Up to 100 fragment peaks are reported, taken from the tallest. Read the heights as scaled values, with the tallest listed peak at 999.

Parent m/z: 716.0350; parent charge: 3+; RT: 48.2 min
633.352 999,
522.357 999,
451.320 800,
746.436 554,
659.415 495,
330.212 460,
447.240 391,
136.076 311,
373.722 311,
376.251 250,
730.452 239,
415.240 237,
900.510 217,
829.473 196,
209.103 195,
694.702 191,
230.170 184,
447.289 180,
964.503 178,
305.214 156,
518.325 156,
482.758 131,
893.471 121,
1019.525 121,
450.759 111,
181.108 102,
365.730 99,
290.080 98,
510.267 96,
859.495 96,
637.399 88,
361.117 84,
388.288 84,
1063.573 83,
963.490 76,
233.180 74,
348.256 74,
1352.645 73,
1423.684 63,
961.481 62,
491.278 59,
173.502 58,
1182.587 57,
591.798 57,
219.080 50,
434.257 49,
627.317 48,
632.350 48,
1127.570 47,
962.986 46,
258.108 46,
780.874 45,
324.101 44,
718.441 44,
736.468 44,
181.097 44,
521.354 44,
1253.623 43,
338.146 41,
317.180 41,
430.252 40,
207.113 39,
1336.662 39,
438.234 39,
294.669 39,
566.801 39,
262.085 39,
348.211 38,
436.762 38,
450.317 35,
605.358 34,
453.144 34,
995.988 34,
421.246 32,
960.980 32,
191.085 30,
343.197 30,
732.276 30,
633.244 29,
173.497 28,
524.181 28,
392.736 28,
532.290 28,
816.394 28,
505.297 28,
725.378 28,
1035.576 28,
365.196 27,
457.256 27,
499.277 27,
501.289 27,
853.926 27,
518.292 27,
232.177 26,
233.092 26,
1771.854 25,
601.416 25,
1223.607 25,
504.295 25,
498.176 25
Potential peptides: {"[TMTpro]-AAADLM[Oxidation]AYC[Carbamidomethyl]EAHAK[TMTpro]": 0.99}
Modified residues: a TMTpro tag on the N-terminus, oxidation on M6, carbamidomethylation on C9 and a TMTpro tag on K14
Calculated mass: 2145.0844 Da
Precursor error: -0.6 ppm
Bond coverage: 13 of 13
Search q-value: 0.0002
Explained peaks: 136.076 = imm Y | 181.108 = internal AH-CO | 191.085 = internal M[Oxidation]A-CO | 209.103 = internal AH | 219.080 = internal M[Oxidation]A | 258.108 = internal AAD | 262.085 = internal C[Carbamidomethyl]E-CO | 290.080 = internal C[Carbamidomethyl]E | 305.214 = whole tag | 324.101 = internal YC[Carbamidomethyl] | 330.212 = y3++ | 338.146 = internal EAH | 348.256 = a1+ | 361.117 = internal C[Carbamidomethyl]EA | 365.730 = y4++ | 376.251 = b1+ | 421.246 = y5-H2O++ | 430.252 = y5++ | 447.289 = b2+ | 451.320 = y1+ | 453.144 = internal YC[Carbamidomethyl]E | 498.176 = internal C[Carbamidomethyl]EAH | 510.267 = y6++ | 518.325 = b3+ | 522.357 = y2+ | 524.181 = internal AYC[Carbamidomethyl]E | 591.798 = y7++ | 605.358 = a4+ | 627.317 = y8++ | 633.352 = b4+ | 659.415 = y3+ | 694.702 = p-CH4SO+++ | 718.441 = a5+ | 730.452 = y4+ | 746.436 = b5+ | 829.473 = b6-CH4SO+ | 859.495 = y5+ | 893.471 = b6+ | 900.510 = b7-CH4SO+ | 964.503 = b7+ | 1019.525 = y6+ | 1063.573 = b8-CH4SO+ | 1127.570 = b8+ | 1182.587 = y7+ | 1223.607 = b9-CH4SO+ | 1253.623 = y8+ | 1336.662 = y9-CH4SO+ | 1352.645 = b10-CH4SO+ | 1423.684 = b11-CH4SO+

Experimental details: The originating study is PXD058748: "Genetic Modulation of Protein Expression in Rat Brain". Derived from Rattus norvegicus. Sample details: material: whole brain. Proteins were proteolysed with trypsin. The instrument in this experiment was Orbitrap Fusion; ions were fragmented by HCD.